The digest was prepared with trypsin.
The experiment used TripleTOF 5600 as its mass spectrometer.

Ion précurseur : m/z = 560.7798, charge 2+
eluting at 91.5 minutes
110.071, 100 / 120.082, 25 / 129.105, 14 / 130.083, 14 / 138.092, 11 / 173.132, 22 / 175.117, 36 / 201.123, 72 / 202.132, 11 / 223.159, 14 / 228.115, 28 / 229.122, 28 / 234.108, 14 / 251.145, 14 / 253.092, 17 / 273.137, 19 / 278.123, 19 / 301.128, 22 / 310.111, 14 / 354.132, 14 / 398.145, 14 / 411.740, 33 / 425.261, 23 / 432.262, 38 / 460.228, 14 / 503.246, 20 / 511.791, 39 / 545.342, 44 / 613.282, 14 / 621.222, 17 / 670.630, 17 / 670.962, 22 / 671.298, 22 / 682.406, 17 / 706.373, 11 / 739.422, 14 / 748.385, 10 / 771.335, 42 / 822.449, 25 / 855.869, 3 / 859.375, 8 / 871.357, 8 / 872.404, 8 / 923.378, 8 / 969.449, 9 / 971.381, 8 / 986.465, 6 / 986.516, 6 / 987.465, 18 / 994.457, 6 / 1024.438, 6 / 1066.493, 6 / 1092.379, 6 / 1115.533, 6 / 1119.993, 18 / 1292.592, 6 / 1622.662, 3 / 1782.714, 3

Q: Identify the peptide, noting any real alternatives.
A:
1) TVT[Phospho]GHLGISR, 99%

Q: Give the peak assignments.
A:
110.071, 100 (H immonium) / 120.082, 25 (?) / 129.105, 14 (?) / 130.083, 14 (?) / 138.092, 11 (?) / 173.132, 22 (a2) / 175.117, 36 (y1) / 201.123, 72 (b2) / 202.132, 11 (?) / 223.159, 14 (?) / 228.115, 28 (?) / 229.122, 28 (?) / 234.108, 14 (?) / 251.145, 14 (?) / 253.092, 17 (?) / 273.137, 19 (?) / 278.123, 19 (?) / 301.128, 22 (?) / 310.111, 14 (?) / 354.132, 14 (?) / 398.145, 14 (?) / 411.740, 33 (y8-H3PO4²⁺) / 425.261, 23 (?) / 432.262, 38 (y4) / 460.228, 14 (?) / 503.246, 20 (?) / 511.791, 39 (p-H3PO4²⁺) / 545.342, 44 (y5) / 613.282, 14 (?) / 621.222, 17 (?) / 670.630, 17 (?) / 670.962, 22 (?) / 671.298, 22 (b6-H2O) / 682.406, 17 (y6) / 706.373, 11 (?) / 739.422, 14 (y7) / 748.385, 10 (?) / 771.335, 42 (?) / 822.449, 25 (y8-H3PO4) / 855.869, 3 (?) / 859.375, 8 (?) / 871.357, 8 (?) / 872.404, 8 (?) / 923.378, 8 (?) / 969.449, 9 (?) / 971.381, 8 (?) / 986.465, 6 (?) / 986.516, 6 (?) / 987.465, 18 (?) / 994.457, 6 (?) / 1024.438, 6 (?) / 1066.493, 6 (?) / 1092.379, 6 (?) / 1115.533, 6 (?) / 1119.993, 18 (?) / 1292.592, 6 (?) / 1622.662, 3 (?) / 1782.714, 3 (?)

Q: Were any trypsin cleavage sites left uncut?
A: The peptide contains none.

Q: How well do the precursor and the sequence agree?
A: The m/z calculates to 560.7792, so the error is +1.1 ppm.